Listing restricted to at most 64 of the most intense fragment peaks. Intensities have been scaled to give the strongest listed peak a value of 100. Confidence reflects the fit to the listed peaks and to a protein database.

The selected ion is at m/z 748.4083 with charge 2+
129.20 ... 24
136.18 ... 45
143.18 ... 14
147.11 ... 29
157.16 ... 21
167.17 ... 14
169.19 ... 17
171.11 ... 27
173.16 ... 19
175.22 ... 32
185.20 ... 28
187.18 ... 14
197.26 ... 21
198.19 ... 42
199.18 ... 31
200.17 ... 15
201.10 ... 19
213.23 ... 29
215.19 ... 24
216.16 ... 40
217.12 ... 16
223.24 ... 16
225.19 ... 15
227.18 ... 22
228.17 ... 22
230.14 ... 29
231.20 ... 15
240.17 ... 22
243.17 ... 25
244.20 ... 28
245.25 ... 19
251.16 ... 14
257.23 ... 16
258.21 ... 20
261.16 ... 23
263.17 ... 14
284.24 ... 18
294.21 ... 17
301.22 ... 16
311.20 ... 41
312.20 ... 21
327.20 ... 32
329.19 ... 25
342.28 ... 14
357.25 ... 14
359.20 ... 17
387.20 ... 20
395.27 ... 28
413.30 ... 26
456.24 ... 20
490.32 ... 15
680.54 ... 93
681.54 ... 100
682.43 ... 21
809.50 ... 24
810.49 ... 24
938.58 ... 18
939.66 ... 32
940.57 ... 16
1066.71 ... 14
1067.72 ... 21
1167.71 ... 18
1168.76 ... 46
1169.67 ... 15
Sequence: QSITQEEPPLVVR, 99%
Modified residues: none | Formula: C65H110N18O22 | Calculated monoisotopic mass: 1494.8042 Da | Precursor error: -1.4 ppm | Cleavages seen: 7 of 12 | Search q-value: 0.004
What each peak is: 157.16 [y1-18]; 175.22 [y1]; 198.19 [b2-18]; 216.16 [b2]; 257.23 [y2-17]; 301.22 [a3]; 311.20 [b3-18]; 329.19 [b3]; 413.30 [b4-17]; 680.54 [y6]; 809.50 [y7]; 938.58 [y8]; 1066.71 [y9]; 1167.71 [y10]

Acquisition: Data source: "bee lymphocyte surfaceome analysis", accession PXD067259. The biological source of the sample is Apis mellifera. Experimental condition: material: hemocytes; extract: cell-surface tryptic shaving peptides. The digest was prepared with trypsin. Mass spectrometer Orbitrap Exploris 240, fragmentation HCD. Low-resolution MS/MS; allow 0.5 m/z on fragment masses.